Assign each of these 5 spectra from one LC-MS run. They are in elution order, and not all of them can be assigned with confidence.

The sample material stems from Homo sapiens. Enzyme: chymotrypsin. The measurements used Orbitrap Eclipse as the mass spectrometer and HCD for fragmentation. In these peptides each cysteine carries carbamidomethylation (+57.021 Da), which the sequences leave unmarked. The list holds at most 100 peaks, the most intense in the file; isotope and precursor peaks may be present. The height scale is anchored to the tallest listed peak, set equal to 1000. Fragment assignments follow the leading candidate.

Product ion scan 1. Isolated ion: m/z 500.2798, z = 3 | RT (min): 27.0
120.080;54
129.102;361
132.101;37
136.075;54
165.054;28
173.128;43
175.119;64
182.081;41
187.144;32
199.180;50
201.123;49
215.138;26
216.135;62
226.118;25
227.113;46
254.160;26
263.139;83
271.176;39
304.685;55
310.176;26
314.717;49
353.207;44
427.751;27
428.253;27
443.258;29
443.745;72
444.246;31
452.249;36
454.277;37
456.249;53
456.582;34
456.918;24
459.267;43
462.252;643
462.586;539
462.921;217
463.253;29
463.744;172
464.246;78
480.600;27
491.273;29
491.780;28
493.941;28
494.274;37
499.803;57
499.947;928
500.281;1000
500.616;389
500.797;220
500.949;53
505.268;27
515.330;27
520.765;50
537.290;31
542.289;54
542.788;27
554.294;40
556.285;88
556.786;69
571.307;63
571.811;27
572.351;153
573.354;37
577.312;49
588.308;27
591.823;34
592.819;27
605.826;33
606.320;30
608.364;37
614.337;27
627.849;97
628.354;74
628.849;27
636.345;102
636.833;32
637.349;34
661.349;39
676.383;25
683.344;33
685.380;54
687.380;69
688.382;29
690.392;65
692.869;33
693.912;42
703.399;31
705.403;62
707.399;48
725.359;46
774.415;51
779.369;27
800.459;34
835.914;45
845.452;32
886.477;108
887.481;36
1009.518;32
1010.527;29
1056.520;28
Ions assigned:
y1	132.101
b2-NH3	227.113
y2-NH3	271.176
b9^2	463.744
b9^2 13C	464.246
precursor-H2O^3	493.941
precursor-NH3^3	494.274
precursor^3	499.947
precursor^3 13C	500.281
precursor^3 13C2	500.616
precursor^3 13C3	500.949
y5	515.330
b11^2	520.765
b5-NH3	537.290
b12^2	556.285
b12^2 13C	556.786
y6	572.351
y6 13C	573.354
b13^2	605.826
y13^2	627.849
y13^2 13C	628.354
y7	687.380
y7 13C	688.382
b7-NH3	707.399
y8	774.415
y9	845.452
Rank 1: SRPRGVASDGGAVRL with an M+1 precursor
Reliability: 0.99
Competing matches: none in contention
Modifications: none | Chemical formula: C61H108N24O20 | Backbone bonds with an ion: 10 of 14

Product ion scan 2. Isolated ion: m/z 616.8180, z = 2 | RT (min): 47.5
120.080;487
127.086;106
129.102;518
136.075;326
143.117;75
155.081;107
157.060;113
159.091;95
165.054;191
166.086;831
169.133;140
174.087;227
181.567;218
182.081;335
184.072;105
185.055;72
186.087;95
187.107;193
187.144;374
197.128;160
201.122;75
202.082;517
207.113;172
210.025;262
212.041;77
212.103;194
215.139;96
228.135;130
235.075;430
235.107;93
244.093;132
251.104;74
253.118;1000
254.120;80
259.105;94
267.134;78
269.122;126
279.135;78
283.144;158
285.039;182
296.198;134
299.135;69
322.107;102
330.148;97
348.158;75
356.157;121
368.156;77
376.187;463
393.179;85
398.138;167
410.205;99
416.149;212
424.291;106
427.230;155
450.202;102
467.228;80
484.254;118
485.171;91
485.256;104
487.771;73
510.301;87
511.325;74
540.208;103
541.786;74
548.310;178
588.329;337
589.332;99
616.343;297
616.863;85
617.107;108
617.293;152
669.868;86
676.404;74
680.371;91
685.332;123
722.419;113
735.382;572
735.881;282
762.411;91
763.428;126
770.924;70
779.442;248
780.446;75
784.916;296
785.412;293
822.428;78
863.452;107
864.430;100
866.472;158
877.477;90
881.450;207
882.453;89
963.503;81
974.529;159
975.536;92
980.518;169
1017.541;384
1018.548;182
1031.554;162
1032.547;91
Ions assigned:
immonium F	120.080
y1	166.086
a2	174.087
b2-H2O	184.072
b2-NH3	185.055
b2	202.082
y2-H2O	235.107
y2	253.118
y2 13C	254.120
b3	259.105
int(PVV)	296.198
int(PNS)	299.135
b4	356.157
int(KPVV)	424.291
int(PNSK)	427.230
y9^2	487.771
b6-NH3	540.208
y5	548.310
y6	676.404
b7	685.332
y7	763.428
b9-H2O	863.452
b9-NH3	864.430
y8	877.477
b9	881.450
b9 13C	882.453
b10-NH3	963.503
y9	974.529
y9 13C	975.536
b10	980.518
y10	1031.554
Rank 1: NSGPNSKPVVSF
Reliability: 0.99
Competing matches: none in contention
Modifications: none | Chemical formula: C54H85N15O18 | Error: +1.4 ppm | Backbone bonds with an ion: 9 of 11 | Peptide ends: one end was not made by the enzyme

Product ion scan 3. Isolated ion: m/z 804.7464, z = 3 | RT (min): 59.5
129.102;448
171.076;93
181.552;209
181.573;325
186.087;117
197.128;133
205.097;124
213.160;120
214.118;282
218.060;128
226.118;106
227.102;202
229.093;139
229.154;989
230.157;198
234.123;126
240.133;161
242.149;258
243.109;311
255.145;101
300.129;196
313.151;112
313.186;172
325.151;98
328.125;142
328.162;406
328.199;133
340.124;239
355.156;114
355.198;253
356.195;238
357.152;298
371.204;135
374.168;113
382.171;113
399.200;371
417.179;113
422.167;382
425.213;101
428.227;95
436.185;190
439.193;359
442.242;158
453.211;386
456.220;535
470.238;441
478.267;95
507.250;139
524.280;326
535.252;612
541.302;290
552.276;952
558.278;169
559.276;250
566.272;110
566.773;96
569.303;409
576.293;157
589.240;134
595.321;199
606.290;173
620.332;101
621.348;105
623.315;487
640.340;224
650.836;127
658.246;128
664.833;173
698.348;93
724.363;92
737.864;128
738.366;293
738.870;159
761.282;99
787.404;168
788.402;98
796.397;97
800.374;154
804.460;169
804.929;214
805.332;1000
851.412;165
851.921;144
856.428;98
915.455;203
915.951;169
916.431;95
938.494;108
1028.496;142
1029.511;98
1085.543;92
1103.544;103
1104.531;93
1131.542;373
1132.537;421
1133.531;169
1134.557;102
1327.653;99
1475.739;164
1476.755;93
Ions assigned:
b2	218.060
y2	229.154
y2 13C	230.157
b10^2	566.272
b10^2 13C	566.773
b11-NH3^2	606.290
b13^2	737.864
b13^2 13C	738.366
b13^2 13C2	738.870
b7	800.374
a10	1103.544
b10	1131.542
b10 13C	1132.537
b10 13C2	1133.531
b12	1327.653
Rank 1: GCVPTREPPHPVFPEQPEKPL with an M+1 precursor
Reliability: 0.25
Competing matches: none in contention

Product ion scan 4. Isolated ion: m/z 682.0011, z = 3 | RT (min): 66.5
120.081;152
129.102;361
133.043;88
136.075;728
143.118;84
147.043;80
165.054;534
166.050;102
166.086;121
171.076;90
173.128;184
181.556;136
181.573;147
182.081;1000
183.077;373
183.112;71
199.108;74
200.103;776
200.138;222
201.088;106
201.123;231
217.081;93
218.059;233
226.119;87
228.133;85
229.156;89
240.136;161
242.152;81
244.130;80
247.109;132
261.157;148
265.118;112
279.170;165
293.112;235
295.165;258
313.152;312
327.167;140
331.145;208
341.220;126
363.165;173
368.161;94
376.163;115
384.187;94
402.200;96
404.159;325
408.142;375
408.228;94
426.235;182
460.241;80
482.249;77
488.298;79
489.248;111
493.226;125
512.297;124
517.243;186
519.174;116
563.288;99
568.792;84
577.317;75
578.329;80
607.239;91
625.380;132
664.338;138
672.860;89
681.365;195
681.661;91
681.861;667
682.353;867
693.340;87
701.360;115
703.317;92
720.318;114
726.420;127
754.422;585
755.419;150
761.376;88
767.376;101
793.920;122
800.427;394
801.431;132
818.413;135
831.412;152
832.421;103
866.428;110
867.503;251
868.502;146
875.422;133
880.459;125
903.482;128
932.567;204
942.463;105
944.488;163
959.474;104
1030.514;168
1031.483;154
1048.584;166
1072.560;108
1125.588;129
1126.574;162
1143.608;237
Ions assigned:
immonium Y	136.075
y1	182.081
b2-NH3	183.077
b2	200.103
y2	295.165
b3	363.165
int(YED)	408.142
y4-H2O	493.226
y10^2	563.288
b5	607.239
b6	720.318
b14^2	767.376
b16-H2O^2	866.428
b16^2	875.422
y10	1125.588
Rank 1: AQYEDIAQKSKAEAESLY
Reliability: 0.99
Competing matches: none in contention
Modifications: none | Chemical formula: C89H138N22O33 | Error: +0.9 ppm | Backbone bonds with an ion: 8 of 17 | Peptide ends: one end was not made by the enzyme

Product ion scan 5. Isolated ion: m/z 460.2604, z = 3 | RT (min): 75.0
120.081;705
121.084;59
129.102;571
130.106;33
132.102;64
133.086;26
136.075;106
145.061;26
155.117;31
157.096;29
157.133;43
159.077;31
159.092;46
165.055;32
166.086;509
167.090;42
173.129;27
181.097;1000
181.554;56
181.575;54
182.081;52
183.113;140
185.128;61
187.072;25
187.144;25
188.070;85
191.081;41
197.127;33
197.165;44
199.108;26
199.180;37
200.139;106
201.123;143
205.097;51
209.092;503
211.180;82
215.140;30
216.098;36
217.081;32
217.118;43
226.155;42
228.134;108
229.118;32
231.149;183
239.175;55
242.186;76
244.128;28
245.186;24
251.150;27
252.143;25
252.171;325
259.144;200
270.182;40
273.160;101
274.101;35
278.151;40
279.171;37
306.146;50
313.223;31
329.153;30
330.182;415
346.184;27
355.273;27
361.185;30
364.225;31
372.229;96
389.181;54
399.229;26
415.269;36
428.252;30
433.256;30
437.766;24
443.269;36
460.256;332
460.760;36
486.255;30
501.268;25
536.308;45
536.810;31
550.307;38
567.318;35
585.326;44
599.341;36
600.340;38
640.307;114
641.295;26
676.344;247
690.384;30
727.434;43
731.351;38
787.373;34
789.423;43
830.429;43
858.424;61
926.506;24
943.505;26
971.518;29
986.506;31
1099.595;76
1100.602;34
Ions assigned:
immonium F	120.081
immonium F 13C	121.084
y1	166.086
y1 13C	167.090
b2	242.186
y2	279.171
b3	355.273
b6^2	364.225
b10^2	550.307
b5	599.341
b5 13C	600.340
b6	727.434
b10	1099.595
b10 13C	1100.602
Rank 1: IKLEDKVSGELF with an M+1 precursor
Reliability: 0.90
Competing matches: none in contention
Modifications: none | Chemical formula: C63H104N14O20 | Backbone bonds with an ion: 6 of 11